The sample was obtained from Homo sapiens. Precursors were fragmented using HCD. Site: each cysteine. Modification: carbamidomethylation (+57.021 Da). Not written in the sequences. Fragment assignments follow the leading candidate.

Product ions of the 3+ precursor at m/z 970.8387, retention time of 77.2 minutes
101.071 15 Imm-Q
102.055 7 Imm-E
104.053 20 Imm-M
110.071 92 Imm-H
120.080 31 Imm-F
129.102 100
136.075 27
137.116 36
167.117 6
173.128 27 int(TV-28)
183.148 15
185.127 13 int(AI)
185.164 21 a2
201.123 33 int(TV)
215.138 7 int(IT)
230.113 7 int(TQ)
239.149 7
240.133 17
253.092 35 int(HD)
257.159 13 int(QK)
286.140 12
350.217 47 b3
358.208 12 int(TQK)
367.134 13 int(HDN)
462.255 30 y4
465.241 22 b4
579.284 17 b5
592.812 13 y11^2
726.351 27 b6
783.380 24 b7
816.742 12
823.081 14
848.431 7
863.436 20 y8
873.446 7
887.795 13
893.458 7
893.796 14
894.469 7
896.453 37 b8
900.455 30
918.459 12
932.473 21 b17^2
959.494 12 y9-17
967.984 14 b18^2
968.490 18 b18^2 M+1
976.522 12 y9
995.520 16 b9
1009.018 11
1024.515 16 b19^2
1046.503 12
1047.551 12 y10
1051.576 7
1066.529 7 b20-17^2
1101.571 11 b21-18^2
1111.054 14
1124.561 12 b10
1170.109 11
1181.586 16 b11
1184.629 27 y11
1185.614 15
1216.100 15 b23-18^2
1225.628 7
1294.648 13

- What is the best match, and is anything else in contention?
  VIHDNFGIVEGLMTTVHAITATQKTVD, confident